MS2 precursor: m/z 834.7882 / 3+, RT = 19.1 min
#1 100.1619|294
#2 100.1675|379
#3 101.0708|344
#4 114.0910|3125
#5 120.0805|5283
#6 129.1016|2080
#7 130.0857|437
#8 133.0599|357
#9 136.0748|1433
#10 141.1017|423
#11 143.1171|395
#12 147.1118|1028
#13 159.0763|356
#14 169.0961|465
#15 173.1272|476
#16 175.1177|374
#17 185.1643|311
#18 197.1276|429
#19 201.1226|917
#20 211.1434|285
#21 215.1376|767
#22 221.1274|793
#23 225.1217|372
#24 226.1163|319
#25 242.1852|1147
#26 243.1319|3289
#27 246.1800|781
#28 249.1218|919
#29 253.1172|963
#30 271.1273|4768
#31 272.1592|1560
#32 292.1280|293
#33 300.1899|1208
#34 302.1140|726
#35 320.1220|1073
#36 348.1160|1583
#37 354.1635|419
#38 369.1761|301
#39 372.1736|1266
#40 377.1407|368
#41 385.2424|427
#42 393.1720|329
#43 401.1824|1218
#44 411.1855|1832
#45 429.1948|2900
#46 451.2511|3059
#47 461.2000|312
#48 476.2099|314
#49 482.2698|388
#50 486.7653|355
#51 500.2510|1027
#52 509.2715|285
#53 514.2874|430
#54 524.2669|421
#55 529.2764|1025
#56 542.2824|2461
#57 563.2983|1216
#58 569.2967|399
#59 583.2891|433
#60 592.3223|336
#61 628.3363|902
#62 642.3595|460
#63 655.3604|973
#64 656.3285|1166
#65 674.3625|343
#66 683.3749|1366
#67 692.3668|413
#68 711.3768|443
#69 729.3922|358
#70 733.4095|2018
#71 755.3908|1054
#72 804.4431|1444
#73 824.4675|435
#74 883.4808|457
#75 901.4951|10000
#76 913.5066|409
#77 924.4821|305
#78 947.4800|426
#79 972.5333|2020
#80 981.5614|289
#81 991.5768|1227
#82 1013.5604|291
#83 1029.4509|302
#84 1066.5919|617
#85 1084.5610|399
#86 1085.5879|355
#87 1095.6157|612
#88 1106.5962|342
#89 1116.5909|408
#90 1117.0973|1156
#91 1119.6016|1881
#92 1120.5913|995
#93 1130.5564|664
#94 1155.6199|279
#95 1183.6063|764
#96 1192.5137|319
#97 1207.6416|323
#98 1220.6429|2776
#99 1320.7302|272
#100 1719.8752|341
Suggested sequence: [Acetyl]-VETGIIKPGM[Oxidation]VVTFAPAGLSTEVK
Reliability: very likely, 90%
Mods: acetylation on the N-terminus and oxidation on M10
Formula: C113H188N26O35S
Monoisotopic mass: 2501.3451 Da
Matched intensity: 72%
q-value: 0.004
Neutral mass: 2501.343 Da
Fragment assignments: y9 901.4951; imm F 120.0805; b2 271.1273; a2 243.1319; a1 114.0910; y9(2+) 451.2511; b4 429.1948; y12 1220.6429; b5 542.2824; y1-H2O 129.1016; y10 972.5333; y7 733.4095; y11 1119.6016; b4-H2O 411.1855; int(TGI) 272.1592; y8 804.4431; b13-H2O(2+) 683.3749; b3 372.1736; int(PGM[Oxidation]V) 401.1824; y5 563.2983; int(VVT) 300.1899; int(IK) 242.1852; y1 147.1118; int(PGM[Oxidation]VV) 500.2510; b6 655.3604; b2-H2O 253.1172; int(TF) 249.1218; int(VT) 201.1226; int(TF-CO) 221.1274; y2 246.1800; int(PGM[Oxidation]) 302.1140; int(VT-CO) 173.1272; int(AP) 169.0961; y9-H2O 883.4808; y1-NH3 130.0857; a5 514.2874; int(TGII) 385.2424; int(AP-CO) 141.1017; b5-H2O 524.2669; b3-H2O 354.1635; b13(2+) 692.3668; b10 1084.5610; int(TG) 159.0763; y10(2+) 486.7653; y17 1719.8752; b11(2+) 592.3223; int(PAG) 226.1163; y18(2+) 924.4821

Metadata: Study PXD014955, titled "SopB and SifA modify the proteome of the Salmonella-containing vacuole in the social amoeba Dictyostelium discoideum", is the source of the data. The study's record names Dictyostelium discoideum and Salmonella enterica subsp. enterica serovar Typhimurium str. 14028S. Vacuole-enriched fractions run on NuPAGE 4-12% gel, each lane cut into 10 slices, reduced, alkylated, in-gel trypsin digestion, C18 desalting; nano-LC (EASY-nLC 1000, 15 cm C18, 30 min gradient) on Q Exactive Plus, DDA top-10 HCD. The sample: fraction: gel slice 5. The peptides result from digestion with trypsin. Fragment ions were generated by HCD.